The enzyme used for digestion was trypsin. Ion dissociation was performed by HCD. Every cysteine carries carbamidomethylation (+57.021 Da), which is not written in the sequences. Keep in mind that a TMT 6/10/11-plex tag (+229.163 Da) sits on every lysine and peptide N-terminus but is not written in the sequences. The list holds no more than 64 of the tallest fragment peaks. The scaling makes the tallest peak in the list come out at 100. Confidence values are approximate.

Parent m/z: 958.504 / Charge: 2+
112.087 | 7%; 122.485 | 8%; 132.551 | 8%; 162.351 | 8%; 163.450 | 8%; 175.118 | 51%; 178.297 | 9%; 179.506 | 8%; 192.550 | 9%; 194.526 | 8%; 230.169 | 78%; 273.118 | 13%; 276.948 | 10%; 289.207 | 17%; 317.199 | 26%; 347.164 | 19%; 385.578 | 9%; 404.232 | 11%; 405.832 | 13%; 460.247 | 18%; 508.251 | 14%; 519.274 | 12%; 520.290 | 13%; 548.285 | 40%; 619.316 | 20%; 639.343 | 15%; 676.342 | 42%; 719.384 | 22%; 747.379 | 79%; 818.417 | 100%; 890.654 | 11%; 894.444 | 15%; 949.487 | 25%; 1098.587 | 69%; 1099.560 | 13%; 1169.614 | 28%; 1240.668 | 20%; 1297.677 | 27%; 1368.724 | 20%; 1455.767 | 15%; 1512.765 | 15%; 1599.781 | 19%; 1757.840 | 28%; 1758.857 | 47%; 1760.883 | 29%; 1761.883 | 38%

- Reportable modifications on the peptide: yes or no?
  None.

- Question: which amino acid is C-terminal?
  Residue: arginine (R).

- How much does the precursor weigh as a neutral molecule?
  A neutral mass of 1914.993 Da follows from (m/z − 1.00728) × 2.

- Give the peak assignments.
  112.087 → immonium R-NH3
175.118 → y1
230.169 → cleaved tag
273.118 → y2-NH3
289.207 → a1
317.199 → b1
347.164 → y3
404.232 → b2
460.247 → y4
520.290 → a4
548.285 → b4
619.316 → b5
676.342 → b6
719.384 → y16-H2O(2+)
747.379 → b7
818.417 → b8
949.487 → precursor-H2O(2+)
1098.587 → y11
1169.614 → y12
1240.668 → y13
1297.677 → y14
1368.724 → y15
1455.767 → y16
1512.765 → y17
1599.781 → y18

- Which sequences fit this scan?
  {"SSGSAGAAPGSQGVLIGDR": "99%"}

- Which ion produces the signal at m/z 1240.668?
  At m/z 1240.668: y13, corresponding to the last 13 residues (AAPGSQGVLIGDR), charge 1+.